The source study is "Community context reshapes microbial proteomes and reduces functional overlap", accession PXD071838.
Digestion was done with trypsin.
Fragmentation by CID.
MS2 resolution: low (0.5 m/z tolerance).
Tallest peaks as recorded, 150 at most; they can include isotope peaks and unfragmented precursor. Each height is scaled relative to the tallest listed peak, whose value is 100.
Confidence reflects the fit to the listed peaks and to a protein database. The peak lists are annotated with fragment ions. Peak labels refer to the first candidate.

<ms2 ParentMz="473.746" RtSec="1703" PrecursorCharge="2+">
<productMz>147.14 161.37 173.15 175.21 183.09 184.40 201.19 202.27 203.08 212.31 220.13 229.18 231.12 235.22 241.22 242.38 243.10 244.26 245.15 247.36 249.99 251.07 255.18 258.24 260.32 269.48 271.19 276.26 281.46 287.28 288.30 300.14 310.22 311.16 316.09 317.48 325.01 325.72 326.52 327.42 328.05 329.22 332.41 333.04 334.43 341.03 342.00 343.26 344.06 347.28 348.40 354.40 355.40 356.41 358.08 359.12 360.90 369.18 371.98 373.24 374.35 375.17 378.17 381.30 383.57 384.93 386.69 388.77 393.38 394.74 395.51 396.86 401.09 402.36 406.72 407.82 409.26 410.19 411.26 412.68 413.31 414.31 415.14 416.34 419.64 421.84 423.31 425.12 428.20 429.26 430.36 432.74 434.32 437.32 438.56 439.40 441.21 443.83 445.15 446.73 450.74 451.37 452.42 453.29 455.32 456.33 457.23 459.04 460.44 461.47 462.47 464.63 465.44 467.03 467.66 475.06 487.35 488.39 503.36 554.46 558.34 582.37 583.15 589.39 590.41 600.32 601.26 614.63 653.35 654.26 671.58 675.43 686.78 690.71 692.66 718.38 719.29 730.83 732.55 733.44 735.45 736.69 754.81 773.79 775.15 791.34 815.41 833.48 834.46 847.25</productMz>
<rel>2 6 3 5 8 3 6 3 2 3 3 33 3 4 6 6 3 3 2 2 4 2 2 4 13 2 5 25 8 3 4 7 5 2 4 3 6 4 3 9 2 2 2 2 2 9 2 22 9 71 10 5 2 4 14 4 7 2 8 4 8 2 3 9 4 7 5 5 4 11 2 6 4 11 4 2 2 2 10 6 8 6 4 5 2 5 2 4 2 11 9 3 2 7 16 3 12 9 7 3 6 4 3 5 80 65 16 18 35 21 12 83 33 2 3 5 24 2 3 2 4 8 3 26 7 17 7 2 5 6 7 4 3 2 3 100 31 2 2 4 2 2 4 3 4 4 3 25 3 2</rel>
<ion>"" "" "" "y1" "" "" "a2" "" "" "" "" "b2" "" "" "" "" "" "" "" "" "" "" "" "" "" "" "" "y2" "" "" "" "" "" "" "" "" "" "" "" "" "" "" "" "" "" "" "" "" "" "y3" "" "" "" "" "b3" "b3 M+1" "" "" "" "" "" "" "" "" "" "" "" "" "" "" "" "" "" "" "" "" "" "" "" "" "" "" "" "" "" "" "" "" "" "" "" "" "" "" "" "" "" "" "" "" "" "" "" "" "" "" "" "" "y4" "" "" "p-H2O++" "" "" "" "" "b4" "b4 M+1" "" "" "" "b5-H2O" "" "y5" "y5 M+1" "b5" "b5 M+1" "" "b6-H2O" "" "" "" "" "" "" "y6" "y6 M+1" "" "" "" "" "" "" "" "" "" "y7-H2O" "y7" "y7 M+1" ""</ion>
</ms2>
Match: IDEEIATR
Confidence: 0.99
Alternatives: none
Molecular formula: C39H67N11O16 | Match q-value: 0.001 | Source protein: Chromosome partition protein Smc (smc, A0A1M5TAB2) | Species: Butyrivibrio fibrisolvens | Neutral mass: 945.477 Da | Residues the ladder does not order: none